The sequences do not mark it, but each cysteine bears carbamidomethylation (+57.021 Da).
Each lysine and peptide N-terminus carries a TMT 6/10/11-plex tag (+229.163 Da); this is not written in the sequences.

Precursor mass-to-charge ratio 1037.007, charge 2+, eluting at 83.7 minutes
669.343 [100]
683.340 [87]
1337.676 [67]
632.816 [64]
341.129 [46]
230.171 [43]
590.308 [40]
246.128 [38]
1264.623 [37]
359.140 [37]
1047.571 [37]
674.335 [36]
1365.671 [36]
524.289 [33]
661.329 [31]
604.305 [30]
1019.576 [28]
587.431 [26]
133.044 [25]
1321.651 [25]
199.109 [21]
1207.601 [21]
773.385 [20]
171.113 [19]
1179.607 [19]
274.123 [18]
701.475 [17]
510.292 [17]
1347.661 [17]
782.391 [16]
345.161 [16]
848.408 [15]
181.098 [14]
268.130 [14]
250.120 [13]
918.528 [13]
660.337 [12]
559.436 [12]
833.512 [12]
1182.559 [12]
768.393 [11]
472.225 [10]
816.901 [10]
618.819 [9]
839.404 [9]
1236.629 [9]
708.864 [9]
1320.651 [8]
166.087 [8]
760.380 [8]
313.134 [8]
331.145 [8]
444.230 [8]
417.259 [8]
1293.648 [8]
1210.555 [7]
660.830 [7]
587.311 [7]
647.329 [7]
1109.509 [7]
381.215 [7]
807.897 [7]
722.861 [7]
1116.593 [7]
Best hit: KNCGECGTPTCLAF (confidence 0.99)
PTMs: only the fixed ones; Elemental formula: C81[13C]8H143N21[15N]2O27S3; Explained intensity: 57%; Cleavages seen: 9 of 13; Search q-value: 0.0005; From protein: CO dehydrogenase/acetyl-CoA synthase delta subunit, TIM barrel (Dhaf_2796, B8FXA1); Residues: 15-28; Protein's organism: Desulfitobacterium hafniense; Measured neutral mass: 2071.999 Da; Termini: one end was not made by the enzyme; Residues whose order the peaks leave open: C3-G4, P9-T10, C11-A13
Peak assignments: b8++ (683.340), a8+ (1337.676), b7++ (632.816), int. PTC-H2O (341.129), cleaved tag (230.171), b7+ (1264.623), int. PTC (359.140), b5+ (1047.571), b8-H2O++ (674.335), b8+ (1365.671), a5+ (1019.576), b1+ (587.431), Imm-C(cam) (133.044), b6+ (1207.601), b10-H2O++ (773.385), a6+ (1179.607), b2+ (701.475), b8-H2O+ (1347.661), b10++ (782.391), int. CLA (345.161), y8-H2O+ (848.408), b4+ (918.528), a1+ (559.436), a3+ (833.512), int. PTCL (472.225), a7+ (1236.629), y1+ (166.087), b9-H2O++ (722.861)

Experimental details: The specimen is from Desulfitobacterium hafniense DCB-2. Sample conditions: strain: DCB-2; material: cells; extract: OFF-Gel peptide fraction; fraction: 06. enzyme=trypsin. Fragment spectra were generated by HCD and measured on Orbitrap Fusion Lumos.